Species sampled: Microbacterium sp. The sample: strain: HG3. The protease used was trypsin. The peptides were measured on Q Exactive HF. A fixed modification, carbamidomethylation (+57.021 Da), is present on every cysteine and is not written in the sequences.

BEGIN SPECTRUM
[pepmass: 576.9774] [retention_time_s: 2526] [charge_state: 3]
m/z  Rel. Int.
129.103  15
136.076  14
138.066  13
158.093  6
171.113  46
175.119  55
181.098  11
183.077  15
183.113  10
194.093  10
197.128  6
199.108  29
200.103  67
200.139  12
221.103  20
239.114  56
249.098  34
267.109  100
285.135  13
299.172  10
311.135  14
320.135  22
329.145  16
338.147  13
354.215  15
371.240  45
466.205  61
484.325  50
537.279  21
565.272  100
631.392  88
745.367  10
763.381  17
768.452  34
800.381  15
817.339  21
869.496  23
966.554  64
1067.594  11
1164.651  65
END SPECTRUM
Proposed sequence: HEAQVPTPTHFLPVR
Estimated confidence: very high, 99%
Close rivals: -
Calculated mass: 1727.9107 Da; Precursor mass error: -0.2 ppm; Cleavages seen: 12 of 14; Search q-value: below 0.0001; Measured neutral mass: 1727.910 Da; Order taken from the database: H1-E2, P13-V14
Fragment annotation:
158.093  y_1-17
171.113  internal PT-28
175.119  y_1
181.098  internal PT-18
197.128  internal VP
199.108  internal PT
200.103  internal AQ
239.114  a_2
249.098  b_2-18
267.109  b_2
285.135  internal HF
299.172  internal AQV
311.135  internal EAQ-18
320.135  b_3-18
329.145  internal EAQ
338.147  b_3
354.215  y_3-17
371.240  y_3
466.205  b_4
484.325  y_4
537.279  a_5
565.272  b_5
631.392  y_5
745.367  b_7-18
763.381  b_7
768.452  y_6
869.496  y_7
966.554  y_8
1067.594  y_9
1164.651  y_10